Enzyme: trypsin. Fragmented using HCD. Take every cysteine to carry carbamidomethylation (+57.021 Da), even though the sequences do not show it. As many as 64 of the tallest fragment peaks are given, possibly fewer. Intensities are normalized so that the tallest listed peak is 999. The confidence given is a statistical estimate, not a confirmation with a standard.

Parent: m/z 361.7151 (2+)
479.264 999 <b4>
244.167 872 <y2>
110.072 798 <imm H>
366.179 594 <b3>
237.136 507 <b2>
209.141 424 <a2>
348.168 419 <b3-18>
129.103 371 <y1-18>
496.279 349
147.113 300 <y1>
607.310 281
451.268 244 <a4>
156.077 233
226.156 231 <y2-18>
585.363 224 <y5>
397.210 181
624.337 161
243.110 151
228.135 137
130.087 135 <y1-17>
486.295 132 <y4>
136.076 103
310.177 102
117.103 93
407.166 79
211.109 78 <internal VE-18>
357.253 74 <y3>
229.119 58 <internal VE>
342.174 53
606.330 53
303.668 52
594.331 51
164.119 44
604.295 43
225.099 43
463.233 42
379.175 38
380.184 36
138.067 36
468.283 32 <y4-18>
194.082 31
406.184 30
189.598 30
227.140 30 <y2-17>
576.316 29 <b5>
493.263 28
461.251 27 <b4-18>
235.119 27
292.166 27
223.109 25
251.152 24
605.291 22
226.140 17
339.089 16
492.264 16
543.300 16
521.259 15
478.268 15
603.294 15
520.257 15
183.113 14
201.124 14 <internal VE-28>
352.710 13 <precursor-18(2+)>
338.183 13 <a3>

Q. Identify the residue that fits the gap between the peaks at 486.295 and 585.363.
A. That is a gap of 99.068, so it matches valine (V) (residue mass 99.068).

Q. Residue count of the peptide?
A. 6 amino acid residues.

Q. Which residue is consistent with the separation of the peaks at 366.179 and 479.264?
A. A residue mass of 113.084, that of leucine or isoleucine (L/I), matches the observed gap of 113.085.

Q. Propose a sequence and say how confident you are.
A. HVEIPK, probability 0.98

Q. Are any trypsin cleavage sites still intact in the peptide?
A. The peptide contains none.

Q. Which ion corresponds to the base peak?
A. m/z: 479.264 | Ion: b4 | Description: the first 4 residues (HVEI), charge 1+